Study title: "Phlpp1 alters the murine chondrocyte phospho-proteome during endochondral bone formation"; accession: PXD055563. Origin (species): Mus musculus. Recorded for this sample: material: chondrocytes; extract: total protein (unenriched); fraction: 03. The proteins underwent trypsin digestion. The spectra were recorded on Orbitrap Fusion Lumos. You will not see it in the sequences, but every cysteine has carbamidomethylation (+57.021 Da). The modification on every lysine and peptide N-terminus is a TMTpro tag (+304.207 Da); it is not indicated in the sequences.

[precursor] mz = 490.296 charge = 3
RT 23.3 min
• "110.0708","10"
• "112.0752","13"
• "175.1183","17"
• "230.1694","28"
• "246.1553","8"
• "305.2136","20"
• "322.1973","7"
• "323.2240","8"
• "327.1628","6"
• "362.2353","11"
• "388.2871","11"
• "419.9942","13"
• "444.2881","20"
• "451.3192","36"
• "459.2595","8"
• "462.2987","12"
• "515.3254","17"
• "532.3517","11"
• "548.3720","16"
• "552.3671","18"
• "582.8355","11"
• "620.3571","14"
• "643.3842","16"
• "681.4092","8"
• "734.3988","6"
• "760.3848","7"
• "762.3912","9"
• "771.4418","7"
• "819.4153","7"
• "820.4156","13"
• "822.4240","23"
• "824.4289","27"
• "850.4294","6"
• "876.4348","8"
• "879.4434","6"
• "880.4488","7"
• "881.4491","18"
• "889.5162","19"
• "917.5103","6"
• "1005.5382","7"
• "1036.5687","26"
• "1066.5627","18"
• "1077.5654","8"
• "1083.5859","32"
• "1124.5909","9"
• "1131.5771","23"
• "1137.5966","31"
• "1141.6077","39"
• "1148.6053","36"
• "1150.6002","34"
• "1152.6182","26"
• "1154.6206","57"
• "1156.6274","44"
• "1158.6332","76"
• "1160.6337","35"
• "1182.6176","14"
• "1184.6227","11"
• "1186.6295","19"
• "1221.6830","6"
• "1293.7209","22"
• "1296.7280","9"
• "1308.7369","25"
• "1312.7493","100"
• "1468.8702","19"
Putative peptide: RAQQETK [fairly high]
Molecular formula: C50[13C]14H111N15[15N]4O19; Backbone bonds with an ion: 4 of 6; Organism: Mus musculus; Measured neutral mass: 1467.866 Da; Residues the ladder does not order: R1-A2
Ion assignments: 305.2136 (intact tag), 322.1973 (b3-NH3 2+), 451.3192 (y1), 459.2595 (b5 2+), 515.3254 (b2-NH3), 532.3517 (b2), 552.3671 (y2), 643.3842 (b3-NH3), 681.4092 (y3), 771.4418 (b4-NH3), 889.5162 (a5), 917.5103 (b5), 1468.8702 (precursor)